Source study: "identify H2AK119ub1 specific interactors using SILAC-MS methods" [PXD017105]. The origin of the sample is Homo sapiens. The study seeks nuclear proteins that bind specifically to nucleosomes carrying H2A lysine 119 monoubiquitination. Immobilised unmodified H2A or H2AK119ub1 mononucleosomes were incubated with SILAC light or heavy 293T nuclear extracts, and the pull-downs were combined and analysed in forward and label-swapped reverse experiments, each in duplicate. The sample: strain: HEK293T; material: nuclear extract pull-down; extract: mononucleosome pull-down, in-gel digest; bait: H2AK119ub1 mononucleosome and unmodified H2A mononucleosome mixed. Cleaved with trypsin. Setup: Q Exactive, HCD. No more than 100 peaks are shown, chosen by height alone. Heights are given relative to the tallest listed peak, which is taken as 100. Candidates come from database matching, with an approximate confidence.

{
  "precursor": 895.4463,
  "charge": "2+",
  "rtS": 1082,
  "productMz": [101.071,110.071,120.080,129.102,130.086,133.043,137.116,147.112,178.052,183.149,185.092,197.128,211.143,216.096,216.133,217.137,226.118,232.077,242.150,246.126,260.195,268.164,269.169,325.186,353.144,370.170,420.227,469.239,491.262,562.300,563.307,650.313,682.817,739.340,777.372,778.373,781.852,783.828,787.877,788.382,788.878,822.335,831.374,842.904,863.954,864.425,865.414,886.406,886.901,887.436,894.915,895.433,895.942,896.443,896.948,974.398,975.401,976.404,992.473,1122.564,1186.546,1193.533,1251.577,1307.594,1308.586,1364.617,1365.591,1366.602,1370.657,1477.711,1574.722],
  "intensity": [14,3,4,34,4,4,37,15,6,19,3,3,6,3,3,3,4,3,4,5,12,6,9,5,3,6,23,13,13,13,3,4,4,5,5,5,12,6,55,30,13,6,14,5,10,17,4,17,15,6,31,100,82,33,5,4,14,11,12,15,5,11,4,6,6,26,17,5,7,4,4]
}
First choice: KSPLGGGGGSGASSQAAC[Carbamidomethyl]LK
ID confidence: 99%
Chemical formula: C72H124N24O27S
Calculated mass: 1788.8788 Da
Precursor error: -0.4 ppm
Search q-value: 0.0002
Protein: Male-specific lethal 1 homolog (MSL1, Q68DK7)
Order not shown by the fragments: K1-S2, G6-S10, G11-A12, S13-Q15
Fragment ions:
ion	m/z
y1	147.112
y2	260.195
y3	420.227
y4	491.262
y5	562.300
y8	864.425
y10	992.473
y15	1307.594
y16	1364.617
y16++	682.817
y17	1477.711
y18++	787.877
b2	216.133
b16++	650.313
b17	1370.657
y1-H2O	129.102
y1-NH3	130.086
int. SGA	216.096
int. PLG	268.164
int. PLGG	325.186
imm. Q	101.071
imm. C(cam)	133.043
y5 isotope	563.307
y18++ isotope	788.382
y18++ 2nd isotope	788.878
y15 isotope	1308.586